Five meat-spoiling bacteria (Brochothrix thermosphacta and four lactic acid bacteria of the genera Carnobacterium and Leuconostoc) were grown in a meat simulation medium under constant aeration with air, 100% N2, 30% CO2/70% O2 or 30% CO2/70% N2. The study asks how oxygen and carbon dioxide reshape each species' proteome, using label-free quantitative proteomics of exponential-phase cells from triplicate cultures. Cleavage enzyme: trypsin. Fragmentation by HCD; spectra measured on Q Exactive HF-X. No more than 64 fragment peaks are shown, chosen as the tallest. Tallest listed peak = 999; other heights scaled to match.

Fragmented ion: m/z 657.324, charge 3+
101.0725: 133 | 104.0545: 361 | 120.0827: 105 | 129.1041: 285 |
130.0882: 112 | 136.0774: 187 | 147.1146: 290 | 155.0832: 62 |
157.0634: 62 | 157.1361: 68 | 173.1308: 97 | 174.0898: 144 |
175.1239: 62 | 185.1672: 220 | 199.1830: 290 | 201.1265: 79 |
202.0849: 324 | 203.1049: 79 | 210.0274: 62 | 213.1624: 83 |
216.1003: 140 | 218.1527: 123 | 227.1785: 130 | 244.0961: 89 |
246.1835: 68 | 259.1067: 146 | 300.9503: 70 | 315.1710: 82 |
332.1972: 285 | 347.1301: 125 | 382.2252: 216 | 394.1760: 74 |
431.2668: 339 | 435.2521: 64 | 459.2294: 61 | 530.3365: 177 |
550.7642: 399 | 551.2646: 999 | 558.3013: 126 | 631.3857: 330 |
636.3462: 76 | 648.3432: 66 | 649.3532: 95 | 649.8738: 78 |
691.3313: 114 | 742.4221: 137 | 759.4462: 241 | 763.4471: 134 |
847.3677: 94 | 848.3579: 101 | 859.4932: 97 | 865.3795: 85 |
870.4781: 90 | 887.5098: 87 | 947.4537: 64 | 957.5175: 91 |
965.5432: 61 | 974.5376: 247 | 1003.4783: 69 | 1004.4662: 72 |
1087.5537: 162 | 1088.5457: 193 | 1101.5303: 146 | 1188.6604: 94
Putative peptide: NSGYTVDGAMSQQTVVNAK (0.99)
Modifications: none | Chemical formula: C81H132N24O31S | Backbone bonds with an ion: 12 of 18 | Order not shown by the fragments: N1-S2, Y4-A9
Fragment assignments:
101.0725: 133 = imm. Q | 104.0545: 361 = imm. M | 120.0827: 105 = unassigned | 129.1041: 285 = y_1-H2O |
130.0882: 112 = y_1-NH3 | 136.0774: 187 = imm. Y | 147.1146: 290 = y_1 | 155.0832: 62 = unassigned |
157.0634: 62 = unassigned | 157.1361: 68 = unassigned | 173.1308: 97 = unassigned | 174.0898: 144 = a_2 |
175.1239: 62 = unassigned | 185.1672: 220 = unassigned | 199.1830: 290 = unassigned | 201.1265: 79 = y_2-NH3 |
202.0849: 324 = b_2 | 203.1049: 79 = unassigned | 210.0274: 62 = unassigned | 213.1624: 83 = unassigned |
216.1003: 140 = internal SQ | 218.1527: 123 = y_2 | 227.1785: 130 = unassigned | 244.0961: 89 = internal DGA |
246.1835: 68 = unassigned | 259.1067: 146 = b_3 | 300.9503: 70 = unassigned | 315.1710: 82 = y_3-NH3 |
332.1972: 285 = y_3 | 347.1301: 125 = unassigned | 382.2252: 216 = unassigned | 394.1760: 74 = unassigned |
431.2668: 339 = y_4 | 435.2521: 64 = y_8-H2O^2 | 459.2294: 61 = unassigned | 530.3365: 177 = y_5 |
550.7642: 399 = unassigned | 551.2646: 999 = unassigned | 558.3013: 126 = unassigned | 631.3857: 330 = y_6 |
636.3462: 76 = unassigned | 648.3432: 66 = unassigned | 649.3532: 95 = unassigned | 649.8738: 78 = unassigned |
691.3313: 114 = unassigned | 742.4221: 137 = y_7-NH3 | 759.4462: 241 = y_7 | 763.4471: 134 = unassigned |
847.3677: 94 = b_9-H2O | 848.3579: 101 = b_9-NH3 | 859.4932: 97 = unassigned | 865.3795: 85 = b_9 |
870.4781: 90 = y_8-NH3 | 887.5098: 87 = y_8 | 947.4537: 64 = unassigned | 957.5175: 91 = y_9-NH3 |
965.5432: 61 = unassigned | 974.5376: 247 = y_9 | 1003.4783: 69 = unassigned | 1004.4662: 72 = unassigned |
1087.5537: 162 = unassigned | 1088.5457: 193 = y_10-NH3 | 1101.5303: 146 = unassigned | 1188.6604: 94 = unassigned